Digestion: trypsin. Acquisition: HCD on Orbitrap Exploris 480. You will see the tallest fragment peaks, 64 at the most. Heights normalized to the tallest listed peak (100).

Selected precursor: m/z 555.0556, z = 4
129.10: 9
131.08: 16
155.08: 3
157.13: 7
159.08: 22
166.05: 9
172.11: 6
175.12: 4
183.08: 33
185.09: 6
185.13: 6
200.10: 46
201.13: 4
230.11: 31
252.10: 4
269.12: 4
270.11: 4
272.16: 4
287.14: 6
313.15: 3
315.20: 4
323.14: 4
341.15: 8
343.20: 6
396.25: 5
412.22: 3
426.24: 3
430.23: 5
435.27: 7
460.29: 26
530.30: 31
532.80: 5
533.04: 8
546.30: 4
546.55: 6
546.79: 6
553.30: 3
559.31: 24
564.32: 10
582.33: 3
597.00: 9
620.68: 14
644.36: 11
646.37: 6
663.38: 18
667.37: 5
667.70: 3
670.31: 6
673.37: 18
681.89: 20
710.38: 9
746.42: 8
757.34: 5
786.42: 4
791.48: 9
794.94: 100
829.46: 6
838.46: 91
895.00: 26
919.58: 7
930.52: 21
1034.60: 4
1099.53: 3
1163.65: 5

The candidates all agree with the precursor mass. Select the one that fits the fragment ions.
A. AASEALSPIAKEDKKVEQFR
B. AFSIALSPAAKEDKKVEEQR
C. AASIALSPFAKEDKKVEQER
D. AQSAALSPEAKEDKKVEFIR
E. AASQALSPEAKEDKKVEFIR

Select D (AQSAALSPEAKEDKKVEFIR). Matches (b and y ions) = 2 for A, 2 for B, 4 for C, 26 for D and 23 for E.

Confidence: 0.99
Peak labels:
- 175.12: y1
- 435.27: y3
- 564.32: y4
- 663.38: y5
- 791.48: y6
- 396.25: y6^2+
- 919.58: y7
- 460.29: y7^2+
- 1034.60: y8
- 1163.65: y9
- 582.33: y9^2+
- 646.37: y10^2+
- 681.89: y11^2+
- 746.42: y12^2+
- 794.94: y13^2+
- 530.30: y13^3+
- 838.46: y14^2+
- 559.31: y14^3+
- 895.00: y15^2+
- 597.00: y15^3+
- 930.52: y16^2+
- 620.68: y16^3+
- 644.36: y17^3+
- 673.37: y18^3+
- 200.10: b2
- 287.14: b3
- 786.42: y13-17^2+
- 829.46: y14-18^2+
- 183.08: b2-17
- 269.12: b3-18
- 270.11: b3-17
- 341.15: b4-17
- 172.11: a2
- 131.08: internal SA-28
- 157.13: internal AL-28
- 159.08: internal SA
- 185.09: internal SP
- 185.13: internal AL
- 201.13: internal LS
- 230.11: internal SAA
- 272.16: internal ALS
- 343.20: internal SAAL
- 426.24: internal PEAK
- 670.31: internal PEAKED